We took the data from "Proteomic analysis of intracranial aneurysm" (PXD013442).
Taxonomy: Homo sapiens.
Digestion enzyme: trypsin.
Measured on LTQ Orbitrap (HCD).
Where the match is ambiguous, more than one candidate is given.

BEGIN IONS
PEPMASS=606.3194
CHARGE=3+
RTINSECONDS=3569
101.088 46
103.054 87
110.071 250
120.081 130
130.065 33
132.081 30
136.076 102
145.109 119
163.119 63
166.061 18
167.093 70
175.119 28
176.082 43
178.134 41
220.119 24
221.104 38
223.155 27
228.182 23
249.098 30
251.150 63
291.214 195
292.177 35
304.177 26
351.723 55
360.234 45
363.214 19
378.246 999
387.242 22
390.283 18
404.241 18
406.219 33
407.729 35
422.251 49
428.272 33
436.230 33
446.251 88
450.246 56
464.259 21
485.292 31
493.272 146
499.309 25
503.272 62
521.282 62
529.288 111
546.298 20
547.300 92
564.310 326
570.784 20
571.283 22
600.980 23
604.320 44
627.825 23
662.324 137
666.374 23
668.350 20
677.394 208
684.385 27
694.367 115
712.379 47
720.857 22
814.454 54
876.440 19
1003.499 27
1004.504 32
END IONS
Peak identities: [(291.214, "y1 +K[iTRAQ4plex]"), (378.246, "y2 +S"), (493.272, "y3 +D"), (564.310, "y4 +A"), (677.394, "y5 +L"), (814.454, "y6 +H"), (407.729, "y6++"), (292.177, "b1 +[iTRAQ4plex]-F"), (363.214, "b2 +A"), (464.259, "b3 +T"), (712.379, "b5 +TF"), (1003.499, "b7 +YQ"), (570.784, "b8++ +H"), (360.234, "y2-H2O"), (546.298, "y4-H2O"), (446.251, "b3-H2O"), (547.300, "b4-H2O"), (694.367, "b5-H2O"), (684.385, "a5"), (223.155, "internal HL-CO"), (251.150, "internal HL"), (450.246, "internal QHLA"), (110.071, "H immonium"), (120.081, "F immonium"), (136.076, "Y immonium"), (145.109, "tag ion"), (571.283, "b8++ 13C"), (1004.504, "b7 13C")]
Best match: [iTRAQ4plex]-FATTFYQHLADSK[iTRAQ4plex] - confident
PTMs: an iTRAQ 4-plex tag on the N-terminus and an iTRAQ 4-plex tag on K13
Formula: C79[13C]6H125N19[15N]2O23
Calculated monoisotopic mass: 1815.9399 Da
Mass error: -2.0 ppm
Explained intensity: 69%
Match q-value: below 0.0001
Protein's organism: Homo sapiens